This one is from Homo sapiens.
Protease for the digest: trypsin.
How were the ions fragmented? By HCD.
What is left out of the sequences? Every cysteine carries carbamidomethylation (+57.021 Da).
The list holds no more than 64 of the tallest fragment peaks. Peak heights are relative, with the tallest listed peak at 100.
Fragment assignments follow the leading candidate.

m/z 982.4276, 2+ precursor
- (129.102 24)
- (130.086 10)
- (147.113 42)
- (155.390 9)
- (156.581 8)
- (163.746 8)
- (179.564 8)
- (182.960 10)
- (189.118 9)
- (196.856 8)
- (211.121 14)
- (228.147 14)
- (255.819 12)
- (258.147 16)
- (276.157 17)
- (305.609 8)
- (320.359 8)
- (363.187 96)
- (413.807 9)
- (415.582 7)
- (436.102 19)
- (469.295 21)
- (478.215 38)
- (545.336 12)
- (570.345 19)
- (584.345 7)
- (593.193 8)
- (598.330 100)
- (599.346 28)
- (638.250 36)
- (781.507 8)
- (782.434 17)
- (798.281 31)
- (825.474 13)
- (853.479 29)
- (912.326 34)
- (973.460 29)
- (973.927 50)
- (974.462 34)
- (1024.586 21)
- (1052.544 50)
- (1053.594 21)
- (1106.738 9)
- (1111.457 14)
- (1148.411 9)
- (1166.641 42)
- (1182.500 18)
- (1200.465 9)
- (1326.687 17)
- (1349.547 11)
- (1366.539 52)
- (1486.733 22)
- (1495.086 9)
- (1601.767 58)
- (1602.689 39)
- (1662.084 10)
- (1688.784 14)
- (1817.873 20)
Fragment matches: 147.113 (y1) | 276.157 (y2) | 363.187 (y3) | 478.215 (y4) | 638.250 (y5) | 798.281 (y6) | 912.326 (y7) | 1366.539 (y12) | 228.147 (b2) | 469.295 (b4) | 598.330 (b5) | 1052.544 (b10) | 129.102 (y1-H2O) | 130.086 (y1-NH3) | 258.147 (y2-H2O) | 211.121 (b2-NH3) | 973.927 (precursor-NH3++)
Best match: ARLQEPSAQANCCDSEK
Confidence in the match: 0.99
Modified residues: only the fixed ones | Molecular formula: C76H126N26O31S2 | Calculated mass: 1962.8524 Da | Error: -6.0 ppm | Bond coverage: 10 of 16 | From protein: EMILIN-2 (EMILIN2, Q9BXX0) | Position in protein: 385-401 | Taxon: Homo sapiens | Measured neutral mass: 1962.841 Da | Stretches of unproven order: A1-R2, L3-Q4, P6-A10